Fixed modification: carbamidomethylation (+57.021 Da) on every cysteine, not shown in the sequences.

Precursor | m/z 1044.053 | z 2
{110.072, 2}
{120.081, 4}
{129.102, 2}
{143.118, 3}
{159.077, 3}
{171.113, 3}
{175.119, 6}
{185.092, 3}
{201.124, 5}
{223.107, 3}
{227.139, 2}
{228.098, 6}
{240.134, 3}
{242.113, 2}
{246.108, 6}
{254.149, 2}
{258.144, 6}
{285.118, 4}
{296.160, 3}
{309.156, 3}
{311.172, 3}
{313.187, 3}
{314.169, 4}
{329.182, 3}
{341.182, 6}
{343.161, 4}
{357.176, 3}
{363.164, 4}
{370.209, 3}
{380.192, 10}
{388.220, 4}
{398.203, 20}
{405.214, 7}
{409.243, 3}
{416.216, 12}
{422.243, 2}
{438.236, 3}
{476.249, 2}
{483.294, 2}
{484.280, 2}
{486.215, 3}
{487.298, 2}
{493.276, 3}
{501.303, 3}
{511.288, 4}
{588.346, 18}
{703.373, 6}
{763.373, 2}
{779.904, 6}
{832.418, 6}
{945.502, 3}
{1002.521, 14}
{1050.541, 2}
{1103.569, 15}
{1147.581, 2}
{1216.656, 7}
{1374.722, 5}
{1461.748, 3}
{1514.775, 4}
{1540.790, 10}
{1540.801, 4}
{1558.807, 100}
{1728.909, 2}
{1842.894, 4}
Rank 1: SASIGIPSGTLTGLEDTAGALR
P(correct): 0.99
Modified residues: none | Molecular formula: C88H151N25O33 | Neutral mass: 2086.091 Da
Ion assignments: 175.119 is y1+; 487.298 is y5+; 588.346 is y6+; 703.373 is y7+; 832.418 is y8+; 945.502 is y9+; 1002.521 is y10+; 1103.569 is y11+; 1216.656 is y12+; 1374.722 is y14+; 1461.748 is y15+; 1558.807 is y16+; 779.904 is y16++; 1728.909 is y18+; 159.077 is b2+; 246.108 is b3+; 416.216 is b5+; 1540.801 is y16-H2O+; 228.098 is b3-H2O+; 341.182 is b4-H2O+; 398.203 is b5-H2O+; 511.288 is b6-H2O+; 388.220 is a5+; 143.118 is internal IG-CO; 171.113 is internal IG; 185.092 is internal PS; 201.124 is internal SI; 240.134 is internal SIG-H2O; 242.113 is internal PSG; 258.144 is internal SIG; 313.187 is internal AGAL; 329.182 is internal ASIG; 343.161 is internal PSGT

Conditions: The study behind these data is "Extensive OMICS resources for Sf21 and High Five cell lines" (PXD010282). The study covers Spodoptera frugiperda and Trichoplusia ni. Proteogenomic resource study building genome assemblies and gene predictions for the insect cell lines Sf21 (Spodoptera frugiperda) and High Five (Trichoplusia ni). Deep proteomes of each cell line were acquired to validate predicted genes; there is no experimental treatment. Conditions of this sample: strain: Sf21; material: cells; extract: tryptic peptides, high pH reversed-phase prefractionated; method: MaxQuant Andromeda peak list, HCD FTMS. Protein cleavage by trypsin. Fragment m/z values are singly charged equivalents where a charge could be assigned, and as recorded otherwise.